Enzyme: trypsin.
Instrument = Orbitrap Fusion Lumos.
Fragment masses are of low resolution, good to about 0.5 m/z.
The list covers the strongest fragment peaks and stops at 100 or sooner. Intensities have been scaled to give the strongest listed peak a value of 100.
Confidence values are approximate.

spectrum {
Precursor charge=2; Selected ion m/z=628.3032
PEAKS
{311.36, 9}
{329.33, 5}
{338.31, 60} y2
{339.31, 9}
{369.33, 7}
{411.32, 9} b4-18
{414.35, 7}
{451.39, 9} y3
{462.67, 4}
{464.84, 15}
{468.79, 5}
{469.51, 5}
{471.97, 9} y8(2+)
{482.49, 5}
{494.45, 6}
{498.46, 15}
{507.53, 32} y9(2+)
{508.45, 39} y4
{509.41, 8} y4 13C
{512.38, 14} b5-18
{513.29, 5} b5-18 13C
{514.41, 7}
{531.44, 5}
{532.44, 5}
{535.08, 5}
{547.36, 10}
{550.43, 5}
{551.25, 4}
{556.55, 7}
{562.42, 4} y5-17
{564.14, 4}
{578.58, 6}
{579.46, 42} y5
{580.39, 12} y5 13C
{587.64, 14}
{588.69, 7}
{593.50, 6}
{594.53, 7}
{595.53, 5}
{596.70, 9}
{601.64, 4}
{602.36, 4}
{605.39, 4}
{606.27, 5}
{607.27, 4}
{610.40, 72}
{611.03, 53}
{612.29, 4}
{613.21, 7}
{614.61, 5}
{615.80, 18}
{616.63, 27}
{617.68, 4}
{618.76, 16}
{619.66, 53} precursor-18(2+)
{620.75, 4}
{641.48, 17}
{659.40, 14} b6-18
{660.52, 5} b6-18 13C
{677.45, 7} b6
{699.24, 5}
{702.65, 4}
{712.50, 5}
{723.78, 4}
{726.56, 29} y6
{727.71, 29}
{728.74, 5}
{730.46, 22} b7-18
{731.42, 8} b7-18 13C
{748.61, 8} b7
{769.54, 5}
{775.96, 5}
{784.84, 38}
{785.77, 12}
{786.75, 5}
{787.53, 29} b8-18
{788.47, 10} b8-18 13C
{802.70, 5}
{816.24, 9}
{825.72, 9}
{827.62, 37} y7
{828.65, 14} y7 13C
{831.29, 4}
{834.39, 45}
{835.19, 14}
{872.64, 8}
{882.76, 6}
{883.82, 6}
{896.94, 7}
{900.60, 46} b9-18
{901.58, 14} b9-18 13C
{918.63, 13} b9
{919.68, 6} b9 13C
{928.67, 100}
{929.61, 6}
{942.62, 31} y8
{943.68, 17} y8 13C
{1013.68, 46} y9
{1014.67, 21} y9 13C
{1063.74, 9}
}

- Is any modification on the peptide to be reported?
  Yes, specifically oxidation on M6.

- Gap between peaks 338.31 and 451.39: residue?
  The interval measures 113.08 and matches leucine or isoleucine (L/I), residue mass 113.08.

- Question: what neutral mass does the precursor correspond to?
  1254.592 Da, i.e. (m/z − 1.00728) × 2.

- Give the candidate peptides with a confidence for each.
  ELADTM(+15.99)AGIYR, probability 0.99